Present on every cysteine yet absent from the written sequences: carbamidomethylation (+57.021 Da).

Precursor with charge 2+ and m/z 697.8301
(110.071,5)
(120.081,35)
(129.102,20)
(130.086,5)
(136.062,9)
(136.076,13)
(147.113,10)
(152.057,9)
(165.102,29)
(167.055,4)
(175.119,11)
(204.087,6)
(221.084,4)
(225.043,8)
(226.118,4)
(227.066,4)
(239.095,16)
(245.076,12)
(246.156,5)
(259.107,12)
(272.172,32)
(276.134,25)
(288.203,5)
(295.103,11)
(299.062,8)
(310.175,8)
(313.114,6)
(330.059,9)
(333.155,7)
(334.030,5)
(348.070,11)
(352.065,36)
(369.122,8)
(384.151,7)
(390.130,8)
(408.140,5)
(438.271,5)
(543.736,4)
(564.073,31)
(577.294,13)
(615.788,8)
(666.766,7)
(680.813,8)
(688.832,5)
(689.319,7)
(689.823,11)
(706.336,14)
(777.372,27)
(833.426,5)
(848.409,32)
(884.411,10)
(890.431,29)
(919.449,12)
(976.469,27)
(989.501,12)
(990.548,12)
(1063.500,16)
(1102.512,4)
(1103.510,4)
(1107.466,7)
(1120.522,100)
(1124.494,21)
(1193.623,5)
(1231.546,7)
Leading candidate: RDLMACAQTGSGK
Estimated probability: 0.60
Precursor neutral mass: 1393.646 Da
Fragment annotation:
(110.071,5) = none
(120.081,35) = none
(129.102,20) = y1-H2O+
(130.086,5) = y1-NH3+
(136.062,9) = none
(136.076,13) = none
(147.113,10) = y1+
(152.057,9) = none
(165.102,29) = none
(167.055,4) = none
(175.119,11) = none
(204.087,6) = none
(221.084,4) = none
(225.043,8) = none
(226.118,4) = none
(227.066,4) = none
(239.095,16) = none
(245.076,12) = none
(246.156,5) = none
(259.107,12) = none
(272.172,32) = none
(276.134,25) = none
(288.203,5) = none
(295.103,11) = none
(299.062,8) = none
(310.175,8) = none
(313.114,6) = none
(330.059,9) = none
(333.155,7) = none
(334.030,5) = none
(348.070,11) = none
(352.065,36) = none
(369.122,8) = none
(384.151,7) = none
(390.130,8) = none
(408.140,5) = none
(438.271,5) = none
(543.736,4) = b10-H2O++
(564.073,31) = none
(577.294,13) = y6+
(615.788,8) = none
(666.766,7) = none
(680.813,8) = none
(688.832,5) = p-H2O++
(689.319,7) = p-NH3++
(689.823,11) = p-NH3++ 13C
(706.336,14) = none
(777.372,27) = none
(833.426,5) = none
(848.409,32) = none
(884.411,10) = none
(890.431,29) = none
(919.449,12) = none
(976.469,27) = none
(989.501,12) = none
(990.548,12) = none
(1063.500,16) = none
(1102.512,4) = none
(1103.510,4) = none
(1107.466,7) = none
(1120.522,100) = none
(1124.494,21) = none
(1193.623,5) = none
(1231.546,7) = none

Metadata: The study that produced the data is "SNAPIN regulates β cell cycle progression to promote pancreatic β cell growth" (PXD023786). The analysed material came from Mus musculus. Conditions of this sample: strain: Min6; material: pancreatic beta cell line cells; treatment: anti-Flag pull-down; extract: Flag immunoprecipitation eluate. The sample was digested using trypsin. Spectra were recorded on Orbitrap Fusion Lumos using HCD fragmentation.